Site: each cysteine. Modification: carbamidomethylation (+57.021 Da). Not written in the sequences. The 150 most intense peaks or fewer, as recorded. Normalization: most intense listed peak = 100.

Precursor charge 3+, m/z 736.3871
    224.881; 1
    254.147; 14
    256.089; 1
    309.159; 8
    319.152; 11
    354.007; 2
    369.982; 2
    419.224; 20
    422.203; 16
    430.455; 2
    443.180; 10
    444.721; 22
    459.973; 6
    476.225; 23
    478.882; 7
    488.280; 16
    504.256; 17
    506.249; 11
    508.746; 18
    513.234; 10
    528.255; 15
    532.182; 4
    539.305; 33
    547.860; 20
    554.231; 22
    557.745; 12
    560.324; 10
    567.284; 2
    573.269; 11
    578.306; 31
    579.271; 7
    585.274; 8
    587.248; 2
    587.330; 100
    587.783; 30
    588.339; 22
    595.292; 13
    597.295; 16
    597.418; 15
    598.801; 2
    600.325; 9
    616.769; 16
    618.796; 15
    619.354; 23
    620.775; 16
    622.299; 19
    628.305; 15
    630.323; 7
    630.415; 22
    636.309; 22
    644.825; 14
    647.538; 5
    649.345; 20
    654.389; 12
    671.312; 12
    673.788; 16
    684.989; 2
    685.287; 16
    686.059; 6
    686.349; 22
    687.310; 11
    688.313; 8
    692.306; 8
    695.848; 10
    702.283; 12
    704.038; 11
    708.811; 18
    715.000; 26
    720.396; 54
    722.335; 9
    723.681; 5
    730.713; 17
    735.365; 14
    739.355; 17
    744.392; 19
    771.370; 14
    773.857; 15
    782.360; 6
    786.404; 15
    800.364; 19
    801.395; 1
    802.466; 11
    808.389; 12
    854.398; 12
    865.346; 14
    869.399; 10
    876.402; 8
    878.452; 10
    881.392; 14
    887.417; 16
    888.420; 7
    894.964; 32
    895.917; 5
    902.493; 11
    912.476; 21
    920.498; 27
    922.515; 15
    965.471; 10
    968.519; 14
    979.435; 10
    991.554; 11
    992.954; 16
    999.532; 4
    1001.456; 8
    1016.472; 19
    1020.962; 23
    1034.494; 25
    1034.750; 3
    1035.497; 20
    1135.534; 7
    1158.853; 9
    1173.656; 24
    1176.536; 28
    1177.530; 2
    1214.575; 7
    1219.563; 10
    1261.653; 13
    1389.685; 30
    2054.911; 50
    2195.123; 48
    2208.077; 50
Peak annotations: 419.224 y4, 506.249 y5 +S, 619.354 y6 +L, 720.396 y7 +T, 920.498 y9 +TV, 1173.656 y12 +PGV, 587.330 y12^2+, 887.417 b8, 1034.494 b9 +F, 744.392 b14^2+, 894.964 b17^2+ +TLS, 902.493 y9-18, 539.305 b5-18, 869.399 b8-18, 1016.472 b9-18, 508.746 b9-18^2+, 786.404 b15-17^2+, 965.471 b19-17^2+, 730.713 precursor-17^3+, 888.420 b8 M+1, 1035.497 b9 M+1
Top candidate: VTNNKNESFPGVTVTLSGTNK
P(correct): 90%
Other contenders: none
PTMs: none
Explained intensity: 28%
Bonds covered: 7 of 20
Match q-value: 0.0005
Organism: Flavobacterium johnsoniae
Measured neutral mass: 2206.139 Da

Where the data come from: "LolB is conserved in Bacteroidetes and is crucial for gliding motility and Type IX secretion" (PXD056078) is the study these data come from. The sample material stems from Flavobacterium johnsoniae. Peptides were produced with trypsin as the protease. MS/MS acquired on timsTOF Pro.